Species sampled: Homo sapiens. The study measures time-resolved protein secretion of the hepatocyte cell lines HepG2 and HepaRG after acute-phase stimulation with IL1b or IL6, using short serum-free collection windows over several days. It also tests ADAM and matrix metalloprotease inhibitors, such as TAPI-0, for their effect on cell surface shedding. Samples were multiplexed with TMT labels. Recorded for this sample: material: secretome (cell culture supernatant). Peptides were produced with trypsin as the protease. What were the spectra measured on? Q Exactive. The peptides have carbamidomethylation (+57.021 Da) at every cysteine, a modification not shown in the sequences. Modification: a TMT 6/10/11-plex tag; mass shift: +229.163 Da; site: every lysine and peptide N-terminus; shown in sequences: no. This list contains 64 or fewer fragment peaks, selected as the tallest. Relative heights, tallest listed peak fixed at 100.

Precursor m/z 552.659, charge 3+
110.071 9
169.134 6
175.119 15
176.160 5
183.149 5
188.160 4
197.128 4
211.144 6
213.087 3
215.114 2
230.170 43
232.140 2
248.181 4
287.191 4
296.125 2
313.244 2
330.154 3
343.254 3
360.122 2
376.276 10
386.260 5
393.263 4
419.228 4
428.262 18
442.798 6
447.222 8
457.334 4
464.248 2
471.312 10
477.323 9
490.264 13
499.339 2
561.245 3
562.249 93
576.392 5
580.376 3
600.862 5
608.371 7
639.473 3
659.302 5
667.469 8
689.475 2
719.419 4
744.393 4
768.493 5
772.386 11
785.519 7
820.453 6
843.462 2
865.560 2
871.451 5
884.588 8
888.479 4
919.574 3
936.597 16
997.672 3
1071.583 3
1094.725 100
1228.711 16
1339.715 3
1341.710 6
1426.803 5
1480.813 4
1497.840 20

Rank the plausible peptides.
GCDPLVKPVGR (confidence 0.99)

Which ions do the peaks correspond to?
175.119 (y1 +R), 232.140 (y2 +G), 428.262 (y4 +PV), 785.519 (y5 +K), 393.263 (y5++), 884.588 (y6 +V), 442.798 (y6++), 997.672 (y7 +L), 499.339 (y7++), 1094.725 (y8 +P), 287.191 (b1 +G), 447.222 (b2 +C), 562.249 (b3 +D), 659.302 (b4 +P), 772.386 (b5 +L), 871.451 (b6 +V), 1228.711 (b7 +K), 215.114 (y2-NH3), 768.493 (y5-NH3), 419.228 (a2), 744.393 (a5), 843.462 (a6), 169.134 (int(PV-CO)), 183.149 (int(PL-CO)), 197.128 (int(PV)), 211.144 (int(PL)), 213.087 (int(DP)), 457.334 (int(VK)), 667.469 (int(PLVK)), 230.170 (whole tag)

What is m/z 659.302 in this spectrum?
Ion: b4. m/z: 659.302. Corresponds to the first 4 residues (GCDP), charge 1+.

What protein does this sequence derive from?
ADAMTS-like protein 2 (ADAMTSL2, Q86TH1), residues 889 to 899.